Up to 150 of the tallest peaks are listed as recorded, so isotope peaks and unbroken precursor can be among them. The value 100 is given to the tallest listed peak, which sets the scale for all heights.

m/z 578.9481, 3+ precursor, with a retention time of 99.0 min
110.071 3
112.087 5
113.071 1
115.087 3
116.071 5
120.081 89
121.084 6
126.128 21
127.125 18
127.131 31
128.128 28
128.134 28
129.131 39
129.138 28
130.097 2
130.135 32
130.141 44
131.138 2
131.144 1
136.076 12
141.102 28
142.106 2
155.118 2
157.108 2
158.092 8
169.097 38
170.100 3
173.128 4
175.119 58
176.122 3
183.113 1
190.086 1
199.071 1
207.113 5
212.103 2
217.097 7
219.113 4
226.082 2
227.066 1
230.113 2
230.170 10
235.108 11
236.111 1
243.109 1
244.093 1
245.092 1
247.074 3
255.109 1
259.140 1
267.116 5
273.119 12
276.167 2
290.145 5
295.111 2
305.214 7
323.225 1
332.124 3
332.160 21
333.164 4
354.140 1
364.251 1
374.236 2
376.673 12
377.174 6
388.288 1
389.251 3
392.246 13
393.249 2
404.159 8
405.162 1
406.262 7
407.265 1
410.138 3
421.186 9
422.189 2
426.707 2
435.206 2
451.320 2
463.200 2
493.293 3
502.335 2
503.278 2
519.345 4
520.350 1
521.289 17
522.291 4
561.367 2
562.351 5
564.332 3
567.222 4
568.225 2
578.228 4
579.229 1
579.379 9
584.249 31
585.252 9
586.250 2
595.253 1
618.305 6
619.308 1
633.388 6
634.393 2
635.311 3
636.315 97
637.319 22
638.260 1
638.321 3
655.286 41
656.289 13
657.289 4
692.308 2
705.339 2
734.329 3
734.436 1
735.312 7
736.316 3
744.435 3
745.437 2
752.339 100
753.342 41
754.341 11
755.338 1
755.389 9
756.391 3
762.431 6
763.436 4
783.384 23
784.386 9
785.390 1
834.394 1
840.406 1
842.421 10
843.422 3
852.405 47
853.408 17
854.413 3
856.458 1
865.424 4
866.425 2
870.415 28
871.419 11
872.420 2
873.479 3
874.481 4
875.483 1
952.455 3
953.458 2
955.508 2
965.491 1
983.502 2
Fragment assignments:
* 175.119 = y1 +R
* 290.145 = y2 +D
* 421.186 = y3 +M
* 584.249 = y4 +Y
* 655.286 = y5 +A
* 752.339 = y6 +P
* 376.673 = y6^2+
* 865.424 = y7 +L
* 952.455 = y8 +S
* 392.246 = b1 +[+304.2071]-S
* 521.289 = b2 +E
* 636.315 = b3 +D
* 783.384 = b4 +F
* 870.415 = b5 +S
* 983.502 = b6 +L
* 157.108 = y1-H2O
* 158.092 = y1-NH3
* 273.119 = y2-NH3
* 404.159 = y3-NH3
* 567.222 = y4-NH3
* 638.260 = y5-NH3
* 734.329 = y6-H2O
* 735.312 = y6-NH3
* 503.278 = b2-H2O
* 618.305 = b3-H2O
* 852.405 = b5-H2O
* 965.491 = b6-H2O
* 364.251 = a1
* 493.293 = a2
* 755.389 = a4
* 842.421 = a5
* 955.508 = a6
* 141.102 = int(PA-CO)
* 169.097 = int(PA)
* 207.113 = int(FS-CO)
* 217.097 = int(FS-H2O)
* 235.108 = int(FS)
* 247.074 = int(MD)
* 267.116 = int(YM-CO)
* 295.111 = int(YM)
* 332.160 = int(PAY)
* 410.138 = int(YMD)
* 463.200 = int(PAYM)
* 578.228 = int(PAYMD)
* 112.087 = immonium R-NH3
* 120.081 = immonium F
* 136.076 = immonium Y
* 305.214 = cleaved tag
* 126.128 = reporter ion
* 127.125 = reporter ion
* 127.131 = reporter ion
* 128.128 = reporter ion
* 128.134 = reporter ion
* 129.131 = reporter ion
* 129.138 = reporter ion
* 130.135 = reporter ion
* 130.141 = reporter ion
* 131.138 = reporter ion
* 131.144 = reporter ion
* 121.084 = immonium F iso1
* 142.106 = int(PA-CO) iso1
* 170.100 = int(PA) iso1
* 176.122 = y1 iso1
* 236.111 = int(FS) iso1
* 333.164 = int(PAY) iso1
* 377.174 = y6^2+ iso1
* 393.249 = b1 iso1
* 405.162 = y3-NH3 iso1
* 422.189 = y3 iso1
* 522.291 = b2 iso1
* 568.225 = y4-NH3 iso1
* 579.229 = int(PAYMD) iso1
* 585.252 = y4 iso1
* 586.250 = y4 iso2
* 619.308 = b3-H2O iso1
* 637.319 = b3 iso1
* 638.321 = b3 iso2
* 656.289 = y5 iso1
* 657.289 = y5 iso2
* 736.316 = y6-NH3 iso1
* 753.342 = y6 iso1
* 754.341 = y6 iso2
* 755.338 = y6 iso3
* 756.391 = a4 iso1
* 784.386 = b4 iso1
* 785.390 = b4 iso2
* 843.422 = a5 iso1
* 853.408 = b5-H2O iso1
* 854.413 = b5-H2O iso2
* 866.425 = y7 iso1
* 871.419 = b5 iso1
* 872.420 = b5 iso2
* 953.458 = y8 iso1
Proposed peptide: [+304.2071]-SEDFSLPAYMDR - 0.99
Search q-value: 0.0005; Residues whose order the peaks leave open: none

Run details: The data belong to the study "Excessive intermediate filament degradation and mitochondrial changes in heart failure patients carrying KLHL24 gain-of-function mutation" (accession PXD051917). The biological source of the sample is Homo sapiens. Proteins were proteolysed with trypsin. The instrument in this experiment was Orbitrap Exploris 480; ions were fragmented by HCD.